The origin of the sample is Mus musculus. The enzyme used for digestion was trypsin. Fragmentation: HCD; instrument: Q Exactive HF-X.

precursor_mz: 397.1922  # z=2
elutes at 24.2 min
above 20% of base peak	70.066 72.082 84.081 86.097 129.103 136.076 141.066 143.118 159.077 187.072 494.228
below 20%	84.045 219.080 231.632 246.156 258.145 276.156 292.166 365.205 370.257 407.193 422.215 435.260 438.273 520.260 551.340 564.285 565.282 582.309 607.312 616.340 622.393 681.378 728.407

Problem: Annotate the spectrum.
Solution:
84.045	E-H2O immonium
84.081	K-NH3 immonium
86.097	L/I immonium
129.103	y1-H2O+
159.077	a2+
187.072	b2+
258.145	y2-H2O+
276.156	y2+
407.193	y3+
494.228	y4+
607.312	y5+

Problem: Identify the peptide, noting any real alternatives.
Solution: GEISMEK
P(correct): 98%

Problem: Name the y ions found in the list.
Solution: y2, y3, y4 and y5.

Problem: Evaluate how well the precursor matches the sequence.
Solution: m/z calculated: 397.1917. Resulting error: +1.4 ppm.

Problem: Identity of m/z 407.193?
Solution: For m/z 407.193, the assignment is y3+: the last 3 residues (MEK), charge 1+.